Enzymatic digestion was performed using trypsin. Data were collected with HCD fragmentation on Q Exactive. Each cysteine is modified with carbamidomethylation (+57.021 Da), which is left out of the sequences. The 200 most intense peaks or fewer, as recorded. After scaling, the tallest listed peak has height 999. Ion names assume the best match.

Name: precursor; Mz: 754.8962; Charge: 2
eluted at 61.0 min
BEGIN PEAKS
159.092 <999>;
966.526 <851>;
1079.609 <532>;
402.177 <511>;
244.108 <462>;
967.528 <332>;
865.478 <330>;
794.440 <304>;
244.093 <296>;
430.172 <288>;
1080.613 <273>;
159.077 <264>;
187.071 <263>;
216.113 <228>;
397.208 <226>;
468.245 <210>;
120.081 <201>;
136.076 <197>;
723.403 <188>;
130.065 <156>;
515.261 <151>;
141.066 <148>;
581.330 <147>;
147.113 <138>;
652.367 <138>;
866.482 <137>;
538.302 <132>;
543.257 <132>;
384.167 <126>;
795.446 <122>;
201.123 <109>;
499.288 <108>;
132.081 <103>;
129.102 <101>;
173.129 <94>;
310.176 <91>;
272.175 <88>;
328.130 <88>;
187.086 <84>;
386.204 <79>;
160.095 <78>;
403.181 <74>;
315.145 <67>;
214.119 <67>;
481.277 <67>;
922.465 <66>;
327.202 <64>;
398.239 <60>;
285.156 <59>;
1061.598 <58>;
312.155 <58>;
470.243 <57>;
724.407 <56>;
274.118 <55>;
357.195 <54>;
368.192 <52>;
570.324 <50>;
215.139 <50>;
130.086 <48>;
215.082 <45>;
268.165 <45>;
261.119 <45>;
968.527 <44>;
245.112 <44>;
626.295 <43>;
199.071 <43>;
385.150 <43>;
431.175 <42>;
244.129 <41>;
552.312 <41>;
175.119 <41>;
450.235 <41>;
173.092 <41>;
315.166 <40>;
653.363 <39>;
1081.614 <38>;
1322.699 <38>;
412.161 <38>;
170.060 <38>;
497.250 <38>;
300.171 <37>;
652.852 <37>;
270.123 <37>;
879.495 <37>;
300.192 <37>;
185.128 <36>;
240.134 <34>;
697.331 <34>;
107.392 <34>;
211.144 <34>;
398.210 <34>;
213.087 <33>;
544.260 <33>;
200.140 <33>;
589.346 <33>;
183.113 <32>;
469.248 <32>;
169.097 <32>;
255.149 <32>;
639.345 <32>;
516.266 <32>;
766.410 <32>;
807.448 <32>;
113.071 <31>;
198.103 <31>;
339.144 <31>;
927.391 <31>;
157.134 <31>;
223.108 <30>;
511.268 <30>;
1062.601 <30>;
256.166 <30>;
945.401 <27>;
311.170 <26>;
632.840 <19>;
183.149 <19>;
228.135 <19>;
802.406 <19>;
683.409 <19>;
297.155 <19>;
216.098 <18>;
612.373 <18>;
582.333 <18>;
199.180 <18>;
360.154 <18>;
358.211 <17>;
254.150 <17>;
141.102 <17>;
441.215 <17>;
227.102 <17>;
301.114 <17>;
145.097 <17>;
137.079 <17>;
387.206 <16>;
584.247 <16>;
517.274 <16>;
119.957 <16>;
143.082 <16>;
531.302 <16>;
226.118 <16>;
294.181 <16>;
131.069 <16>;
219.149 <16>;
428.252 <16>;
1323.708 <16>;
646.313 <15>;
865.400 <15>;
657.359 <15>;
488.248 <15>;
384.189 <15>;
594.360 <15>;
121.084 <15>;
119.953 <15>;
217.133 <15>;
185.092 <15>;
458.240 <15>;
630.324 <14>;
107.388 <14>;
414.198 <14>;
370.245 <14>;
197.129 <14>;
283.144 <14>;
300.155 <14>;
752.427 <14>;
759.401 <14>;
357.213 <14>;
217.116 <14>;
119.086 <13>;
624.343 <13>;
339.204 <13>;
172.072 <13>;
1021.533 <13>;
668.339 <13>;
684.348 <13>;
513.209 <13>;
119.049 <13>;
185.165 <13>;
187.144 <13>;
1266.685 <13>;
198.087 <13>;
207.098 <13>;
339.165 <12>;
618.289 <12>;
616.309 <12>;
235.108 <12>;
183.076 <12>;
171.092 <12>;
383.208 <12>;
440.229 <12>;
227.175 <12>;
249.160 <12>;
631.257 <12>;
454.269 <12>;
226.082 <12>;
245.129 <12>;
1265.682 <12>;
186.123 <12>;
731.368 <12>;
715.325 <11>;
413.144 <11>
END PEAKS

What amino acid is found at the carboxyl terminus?
Residue: lysine (K).

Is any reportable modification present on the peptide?
Yes. On the peptide: deamidation on N1.

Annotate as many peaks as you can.
147.113,y1 +K
310.176,y2 +Y
397.208,y3 +S
468.245,y4 +A
581.330,y5 +L
652.367,y6 +A
723.403,y7 +A
794.440,y8 +A
865.478,y9 +A
966.526,y10 +T
1079.609,y11 +L
1265.682,y12 +W
1322.699,y13 +G
187.071,b2 +N(deam)A
244.093,b3 +G
430.172,b4 +W
543.257,b5 +L
129.102,y1-H2O
130.086,y1-NH3
450.235,y4-H2O
1061.598,y11-H2O
531.302,y11-H2O(2+)
624.343,y12-H2O(2+)
652.852,y13-H2O(2+)
226.082,b3-H2O
412.161,b4-H2O
413.144,b4-NH3
626.295,b6-H2O
697.331,b7-H2O
159.077,a2
216.098,a3
402.177,a4
515.261,a5
143.082,int AA
145.097,int TA-CO
157.134,int AL-CO
173.092,int TA
185.128,int AL
187.144,int LT-CO
197.129,int LT-H2O
214.119,int AAA
215.139,int LT
216.113,int GW-CO
226.118,int TAA-H2O
244.108,int GW
244.129,int TAA
256.166,int AAL
272.175,int WL-CO
285.156,int AAAA
300.171,int WL
315.145,int AGW
315.166,int TAAA
327.202,int AAAL
357.195,int GWL
357.213,int LTAA
458.240,int GWLT
136.076,imm(Y)
159.092,imm(W)
137.079,imm(Y)+i
160.095,imm(W)+i
217.116,int GW-CO+i
245.112,int GW+i
398.210,y3+i
403.181,a4+i
431.175,b4+i
469.248,y4+i
516.266,a5+i
517.274,a5+2i
544.260,b5+i
582.333,y5+i
724.407,y7+i
795.446,y8+i
866.482,y9+i
967.528,y10+i
968.527,y10+2i
1062.601,y11-H2O+i
1080.613,y11+i
1081.614,y11+2i
1266.685,y12+i
1323.708,y13+i

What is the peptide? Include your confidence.
#1 N(deam)AGWLTAAAALASYK	99%

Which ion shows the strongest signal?
Peak m/z 159.092 -> imm(W): the immonium ion of tryptophan.

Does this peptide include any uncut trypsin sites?
Missed sites: 0.

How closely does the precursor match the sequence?
Theoretical m/z = 754.8908, thus error = +7.1 ppm.

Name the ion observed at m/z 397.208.
The peak at m/z 397.208 is the ion y3, which here means the last 3 residues (SYK), charge 1+.